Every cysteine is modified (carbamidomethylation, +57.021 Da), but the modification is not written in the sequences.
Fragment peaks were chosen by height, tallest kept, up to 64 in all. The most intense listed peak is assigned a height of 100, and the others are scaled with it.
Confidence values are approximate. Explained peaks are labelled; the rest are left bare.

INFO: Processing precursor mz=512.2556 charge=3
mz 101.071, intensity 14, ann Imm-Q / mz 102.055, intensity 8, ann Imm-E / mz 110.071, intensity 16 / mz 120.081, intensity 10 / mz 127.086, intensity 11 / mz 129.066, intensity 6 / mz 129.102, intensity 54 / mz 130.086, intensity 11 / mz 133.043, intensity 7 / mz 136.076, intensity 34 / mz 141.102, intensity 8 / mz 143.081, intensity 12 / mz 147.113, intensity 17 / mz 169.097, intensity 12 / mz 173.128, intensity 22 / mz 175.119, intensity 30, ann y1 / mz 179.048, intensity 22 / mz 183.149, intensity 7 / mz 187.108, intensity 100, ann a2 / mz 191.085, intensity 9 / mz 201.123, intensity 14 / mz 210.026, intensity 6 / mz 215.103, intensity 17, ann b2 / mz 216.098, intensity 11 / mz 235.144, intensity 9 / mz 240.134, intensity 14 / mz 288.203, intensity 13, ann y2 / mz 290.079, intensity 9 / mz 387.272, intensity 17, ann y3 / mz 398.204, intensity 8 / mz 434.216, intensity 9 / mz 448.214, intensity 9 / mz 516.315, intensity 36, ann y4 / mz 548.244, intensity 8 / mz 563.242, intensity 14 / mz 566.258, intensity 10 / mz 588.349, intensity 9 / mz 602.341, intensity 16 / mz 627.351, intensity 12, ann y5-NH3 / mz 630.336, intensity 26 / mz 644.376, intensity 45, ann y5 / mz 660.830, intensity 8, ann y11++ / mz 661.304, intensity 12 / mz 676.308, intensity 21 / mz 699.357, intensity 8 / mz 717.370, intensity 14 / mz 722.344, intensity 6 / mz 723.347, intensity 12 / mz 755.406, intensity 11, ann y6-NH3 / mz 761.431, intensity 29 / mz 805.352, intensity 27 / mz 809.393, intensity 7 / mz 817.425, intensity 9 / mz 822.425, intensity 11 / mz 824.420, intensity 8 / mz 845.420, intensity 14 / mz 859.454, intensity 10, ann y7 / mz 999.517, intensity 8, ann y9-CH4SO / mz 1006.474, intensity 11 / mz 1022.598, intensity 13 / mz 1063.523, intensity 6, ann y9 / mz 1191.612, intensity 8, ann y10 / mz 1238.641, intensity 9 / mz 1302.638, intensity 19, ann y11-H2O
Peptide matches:
* DVEKGM[Oxidation]SQQEVLR [high]
Modified residues: oxidation on M6
Chemical formula: C62H107N19O24S
Monoisotopic mass: 1533.7457 Da
Explained intensity: 36%
Cleavages seen: 9 of 12
Observed mass: 1533.745 Da

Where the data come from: The proteins had been digested by trypsin. Multiply charged fragments may be listed at their singly charged m/z, since the data were charge-deconvoluted.